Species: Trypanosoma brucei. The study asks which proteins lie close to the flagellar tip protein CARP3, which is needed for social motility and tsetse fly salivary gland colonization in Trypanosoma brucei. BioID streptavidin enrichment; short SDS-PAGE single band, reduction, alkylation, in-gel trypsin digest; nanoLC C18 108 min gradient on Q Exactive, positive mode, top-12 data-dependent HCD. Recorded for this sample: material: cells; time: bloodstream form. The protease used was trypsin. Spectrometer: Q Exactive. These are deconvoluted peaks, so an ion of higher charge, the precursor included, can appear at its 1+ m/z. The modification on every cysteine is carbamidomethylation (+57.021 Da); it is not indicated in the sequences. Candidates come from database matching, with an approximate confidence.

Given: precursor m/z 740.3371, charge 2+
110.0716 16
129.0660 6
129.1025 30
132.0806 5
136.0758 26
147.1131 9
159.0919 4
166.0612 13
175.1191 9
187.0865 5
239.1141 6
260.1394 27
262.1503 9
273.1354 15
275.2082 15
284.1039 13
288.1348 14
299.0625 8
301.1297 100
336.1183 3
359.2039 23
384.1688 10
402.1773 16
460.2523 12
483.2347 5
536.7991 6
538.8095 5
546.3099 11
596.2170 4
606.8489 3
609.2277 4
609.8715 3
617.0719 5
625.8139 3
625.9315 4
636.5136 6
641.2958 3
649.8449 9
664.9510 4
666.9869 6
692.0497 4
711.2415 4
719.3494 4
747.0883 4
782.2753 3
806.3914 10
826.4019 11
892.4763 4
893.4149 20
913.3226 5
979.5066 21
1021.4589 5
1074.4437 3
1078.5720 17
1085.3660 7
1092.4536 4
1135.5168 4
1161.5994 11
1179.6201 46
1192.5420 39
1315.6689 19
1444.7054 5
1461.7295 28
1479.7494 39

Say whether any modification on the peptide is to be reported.
No modification to report.

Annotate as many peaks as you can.
y1: 175.1191
y2: 262.1503
y3: 359.2039
y4: 460.2523
y6: 719.3494
y8: 893.4149
y10: 1135.5168
y11: 1192.5420
b2: 288.1348
a2: 260.1394
imm W: 159.0919

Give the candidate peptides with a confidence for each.
TWGNQSSCVTPSR
Posterior probability: 0.99

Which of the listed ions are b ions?
b2.

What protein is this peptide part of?
Uncharacterized protein (Tb11.01.0280, Q384J2), residues 523 to 535.